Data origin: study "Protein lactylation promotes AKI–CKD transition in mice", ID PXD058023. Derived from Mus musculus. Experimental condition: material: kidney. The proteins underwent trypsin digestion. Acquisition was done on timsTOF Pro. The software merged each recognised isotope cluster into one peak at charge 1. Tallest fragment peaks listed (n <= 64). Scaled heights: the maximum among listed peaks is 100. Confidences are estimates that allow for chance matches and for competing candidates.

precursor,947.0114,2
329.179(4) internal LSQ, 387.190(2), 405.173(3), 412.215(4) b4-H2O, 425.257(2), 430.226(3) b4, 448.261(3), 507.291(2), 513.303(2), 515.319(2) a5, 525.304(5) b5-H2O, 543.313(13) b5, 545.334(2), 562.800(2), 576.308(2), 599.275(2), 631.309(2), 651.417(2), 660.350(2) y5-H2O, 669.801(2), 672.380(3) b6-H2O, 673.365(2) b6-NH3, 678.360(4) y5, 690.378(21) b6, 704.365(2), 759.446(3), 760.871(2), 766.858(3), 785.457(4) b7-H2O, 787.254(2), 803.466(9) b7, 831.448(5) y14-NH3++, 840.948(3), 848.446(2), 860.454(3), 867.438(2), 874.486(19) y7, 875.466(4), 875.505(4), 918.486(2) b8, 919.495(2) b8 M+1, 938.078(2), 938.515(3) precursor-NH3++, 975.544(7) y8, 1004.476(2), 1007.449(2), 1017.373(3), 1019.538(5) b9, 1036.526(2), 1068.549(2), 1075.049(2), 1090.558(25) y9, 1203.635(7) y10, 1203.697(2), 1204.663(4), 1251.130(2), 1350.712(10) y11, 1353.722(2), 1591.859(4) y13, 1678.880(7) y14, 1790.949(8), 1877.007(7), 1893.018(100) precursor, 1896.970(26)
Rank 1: TLSQLFIDTPVSK(hib)TEK (0.90)
Modified residues: hydroxyisobutyrylation on K13; Elemental formula: C85H141N19O29; Precursor error: -3.2 ppm; Bond coverage: 9 of 15; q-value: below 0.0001; Protein: Polycystin-2 (Pkd2, O35245)